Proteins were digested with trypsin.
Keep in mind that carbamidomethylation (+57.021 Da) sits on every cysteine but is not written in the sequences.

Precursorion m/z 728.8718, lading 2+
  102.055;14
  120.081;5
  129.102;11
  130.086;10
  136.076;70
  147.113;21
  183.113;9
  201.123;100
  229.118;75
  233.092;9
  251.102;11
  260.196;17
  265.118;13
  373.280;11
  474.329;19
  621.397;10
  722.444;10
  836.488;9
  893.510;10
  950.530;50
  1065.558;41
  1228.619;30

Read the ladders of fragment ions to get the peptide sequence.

Precursor m/z = 728.8718, charge = 2+, neutral mass = 1455.729 Da.

y ladder as read from the C-terminus, with water plus a proton (19.018) as the base:
y1 147.113: +128.095 = K
y2 260.196: +113.083 = L/I
y3 373.280: +113.084 = L/I
y4 474.329: +101.049 = T
y5 621.397: +147.068 = F
y6 722.444: +101.047 = T
y7 836.488: +114.044 = N
y8 893.510: +57.022 = G
y9 950.530: +57.020 = G
y10 1065.558: +115.028 = D
y11 1228.619: +163.061 = Y
Last y ion to whole peptide (MH+): 228.12 = a gap consistent with D + L/I, or E + V

Reading, N- to C-terminus: <gap 228.12>YDGGNTFTLLK (unresolved stretches are given as masses). L stands for leucine or isoleucine, which have the same mass.

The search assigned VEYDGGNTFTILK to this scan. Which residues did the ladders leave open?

228.12 = VE (calculated 228.111)
The peptide's calculated mass is 1455.725 Da.

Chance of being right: 0.99
Fragment annotation: 147.11 -> y1 | 260.20 -> y2 | 373.28 -> y3 | 474.33 -> y4 | 621.40 -> y5 | 722.44 -> y6 | 836.49 -> y7 | 893.51 -> y8 | 950.53 -> y9 | 1065.56 -> y10 | 1228.62 -> y11 | 229.12 -> b2 | 129.10 -> y1-H2O | 130.09 -> y1-NH3 | 201.12 -> a2 | 102.06 -> immonium E | 120.08 -> immonium F | 136.08 -> immonium Y